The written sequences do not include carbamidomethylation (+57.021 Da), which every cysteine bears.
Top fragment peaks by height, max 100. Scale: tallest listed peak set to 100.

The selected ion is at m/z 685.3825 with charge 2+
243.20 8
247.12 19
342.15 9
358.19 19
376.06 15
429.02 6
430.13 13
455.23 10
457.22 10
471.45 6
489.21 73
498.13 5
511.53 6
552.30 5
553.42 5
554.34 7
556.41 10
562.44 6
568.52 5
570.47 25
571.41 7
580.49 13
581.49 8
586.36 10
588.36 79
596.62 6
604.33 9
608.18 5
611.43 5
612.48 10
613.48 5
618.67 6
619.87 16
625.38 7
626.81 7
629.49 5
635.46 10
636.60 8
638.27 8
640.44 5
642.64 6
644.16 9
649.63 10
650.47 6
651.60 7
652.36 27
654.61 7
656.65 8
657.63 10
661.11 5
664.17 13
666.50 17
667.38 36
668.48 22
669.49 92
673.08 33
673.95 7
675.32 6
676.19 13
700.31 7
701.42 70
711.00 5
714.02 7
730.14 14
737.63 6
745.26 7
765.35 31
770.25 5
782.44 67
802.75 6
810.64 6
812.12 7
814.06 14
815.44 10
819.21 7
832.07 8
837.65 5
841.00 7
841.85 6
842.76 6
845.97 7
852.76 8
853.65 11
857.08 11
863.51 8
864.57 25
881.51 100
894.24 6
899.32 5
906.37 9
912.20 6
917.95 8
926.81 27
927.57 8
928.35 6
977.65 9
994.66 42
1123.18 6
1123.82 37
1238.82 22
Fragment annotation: 247.12 (y(2) +DL), 376.06 (y(3) +E), 489.21 (y(4) +L), 588.36 (y(5) +V), 701.42 (y(6) +I), 556.41 (b(5)), 669.49 (b(6) +I), 782.44 (b(7) +I), 881.51 (b(8) +V), 994.66 (b(9) +L), 1123.82 (b(10) +E), 1238.82 (b(11) +D), 358.19 (y(3)-H2O), 652.36 (b(6)-NH3), 765.35 (b(7)-NH3), 863.51 (b(8)-H2O), 864.57 (b(8)-NH3), 977.65 (b(9)-NH3), 676.19 (parent-H2O++)
Likeliest peptide: VIDNNIIVLEDL
Match confidence: very high, 99%
Calculated monoisotopic mass: 1368.7500 Da; Share of listed intensity explained: 51%; Backbone bonds with an ion: 7 of 11; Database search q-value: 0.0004; Protein: Large ribosomal subunit protein uL4 (rplD, P42921); Measured neutral mass: 1368.750 Da; Termini: one end was not made by the enzyme

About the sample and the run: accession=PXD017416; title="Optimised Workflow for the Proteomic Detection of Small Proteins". Source species: Bacillus subtilis subsp. subtilis str. 168. Sample conditions: strain: 168 trp+; material: cells (intracellular proteins); extract: Lys-C digest; method: LTQ Orbitrap Elite, CID. Fragmentation = CID. Fragment masses are of low resolution, good to about 0.5 m/z.